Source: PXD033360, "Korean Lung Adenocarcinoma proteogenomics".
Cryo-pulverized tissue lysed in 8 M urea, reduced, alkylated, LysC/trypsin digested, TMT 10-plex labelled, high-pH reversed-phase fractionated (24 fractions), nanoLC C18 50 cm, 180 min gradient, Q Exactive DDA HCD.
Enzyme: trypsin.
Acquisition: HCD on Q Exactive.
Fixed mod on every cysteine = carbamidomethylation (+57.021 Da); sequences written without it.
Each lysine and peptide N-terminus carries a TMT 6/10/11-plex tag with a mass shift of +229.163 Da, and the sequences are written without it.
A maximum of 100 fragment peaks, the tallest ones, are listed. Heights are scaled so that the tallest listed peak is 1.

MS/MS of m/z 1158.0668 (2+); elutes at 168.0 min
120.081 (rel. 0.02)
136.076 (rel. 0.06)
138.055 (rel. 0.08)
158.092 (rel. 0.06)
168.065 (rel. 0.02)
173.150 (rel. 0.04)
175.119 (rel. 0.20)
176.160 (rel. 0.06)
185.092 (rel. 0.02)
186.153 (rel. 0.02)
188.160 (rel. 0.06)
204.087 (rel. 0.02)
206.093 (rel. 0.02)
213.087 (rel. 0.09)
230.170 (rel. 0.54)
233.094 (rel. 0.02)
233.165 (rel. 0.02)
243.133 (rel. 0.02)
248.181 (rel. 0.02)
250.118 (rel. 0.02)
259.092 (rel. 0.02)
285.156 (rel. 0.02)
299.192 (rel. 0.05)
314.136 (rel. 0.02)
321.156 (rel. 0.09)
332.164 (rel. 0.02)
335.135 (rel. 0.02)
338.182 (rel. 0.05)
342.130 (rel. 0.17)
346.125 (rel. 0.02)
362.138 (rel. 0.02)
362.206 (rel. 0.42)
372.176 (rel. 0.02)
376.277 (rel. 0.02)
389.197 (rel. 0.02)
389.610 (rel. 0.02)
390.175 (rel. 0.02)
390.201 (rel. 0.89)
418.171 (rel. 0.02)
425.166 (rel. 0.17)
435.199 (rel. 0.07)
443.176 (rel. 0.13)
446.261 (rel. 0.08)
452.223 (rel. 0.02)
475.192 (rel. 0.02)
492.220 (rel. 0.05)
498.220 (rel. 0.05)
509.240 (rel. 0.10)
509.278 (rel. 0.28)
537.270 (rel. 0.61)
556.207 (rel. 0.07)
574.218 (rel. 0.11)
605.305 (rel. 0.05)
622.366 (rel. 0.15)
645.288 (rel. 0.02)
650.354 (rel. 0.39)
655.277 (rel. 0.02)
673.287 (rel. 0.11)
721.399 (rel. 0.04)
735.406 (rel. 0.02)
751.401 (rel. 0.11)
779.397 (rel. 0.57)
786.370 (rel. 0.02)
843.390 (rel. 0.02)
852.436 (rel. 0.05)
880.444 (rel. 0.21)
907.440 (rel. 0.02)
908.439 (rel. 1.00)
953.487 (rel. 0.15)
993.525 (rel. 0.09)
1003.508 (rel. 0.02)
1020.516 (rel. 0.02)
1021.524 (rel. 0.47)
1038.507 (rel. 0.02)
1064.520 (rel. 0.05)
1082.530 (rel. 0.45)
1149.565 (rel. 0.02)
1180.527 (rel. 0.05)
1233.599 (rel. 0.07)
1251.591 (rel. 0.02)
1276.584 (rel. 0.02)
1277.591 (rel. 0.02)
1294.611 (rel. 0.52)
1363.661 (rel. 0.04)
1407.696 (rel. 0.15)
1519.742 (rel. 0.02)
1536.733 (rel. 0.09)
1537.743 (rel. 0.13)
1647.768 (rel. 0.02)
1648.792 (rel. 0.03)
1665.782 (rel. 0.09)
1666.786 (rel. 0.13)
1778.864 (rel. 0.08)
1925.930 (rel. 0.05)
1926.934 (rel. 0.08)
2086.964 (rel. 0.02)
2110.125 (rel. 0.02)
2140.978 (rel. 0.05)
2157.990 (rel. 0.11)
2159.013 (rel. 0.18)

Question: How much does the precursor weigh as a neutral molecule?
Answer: Evaluating 2 × (m/z − 1.00728) gives 2314.119 Da.

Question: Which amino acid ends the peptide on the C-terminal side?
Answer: Arginine, R.

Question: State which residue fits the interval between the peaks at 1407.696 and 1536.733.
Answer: Measured gap 129.037 versus residue mass 129.043: a match to glutamate (E).

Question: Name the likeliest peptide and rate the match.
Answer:
  CFIEEIPDETMVIGNYR (very high, 99%)

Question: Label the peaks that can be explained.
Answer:
* 120.08 = immonium F
* 136.08 = immonium Y
* 158.09 = y1-NH3
* 175.12 = y1
* 185.09 = PD-CO internal
* 213.09 = PD internal
* 230.17 = cleaved tag
* 233.09 = TM internal
* 243.13 = IE internal
* 259.09 = EE internal
* 285.16 = IGN internal
* 321.16 = y2-NH3
* 332.16 = TMV internal
* 335.14 = GNY internal
* 338.18 = y2
* 342.13 = PDE internal
* 346.13 = DET internal
* 362.14 = ETM internal
* 362.21 = a1
* 372.18 = IEE internal
* 390.20 = b1
* 435.20 = y3-NH3
* 443.18 = PDET internal
* 452.22 = y3
* 492.22 = y4-NH3
* 509.28 = a2
* 537.27 = b2
* 574.22 = PDETM internal
* 605.31 = y5-NH3
* 650.35 = b3
* 673.29 = PDETMV internal
* 721.40 = y6
* 751.40 = a4
* 779.40 = b4
* 852.44 = y7
* 880.44 = a5
* 908.44 = b5
* 953.49 = y8
* 993.53 = a6
* 1003.51 = b6-H2O
* 1021.52 = b6
* 1064.52 = y9-H2O
* 1082.53 = y9
* 1180.53 = y10-NH3
* 1233.60 = b8
* 1277.59 = y11-NH3
* 1294.61 = y11
* 1407.70 = y12
* 1536.73 = y13
* 1537.74 = y13 13C
* 1647.77 = y14-H2O
* 1665.78 = y14
* 1666.79 = y14 13C
* 1778.86 = y15
* 1925.93 = y16
* 1926.93 = y16 13C

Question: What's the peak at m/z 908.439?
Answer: The peak at m/z 908.439 belongs to b5, i.e. the first 5 residues (CFIEE), charge 1+.

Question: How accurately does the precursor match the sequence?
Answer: That is an error of +0.6 ppm, since the calculated m/z is 1158.0661.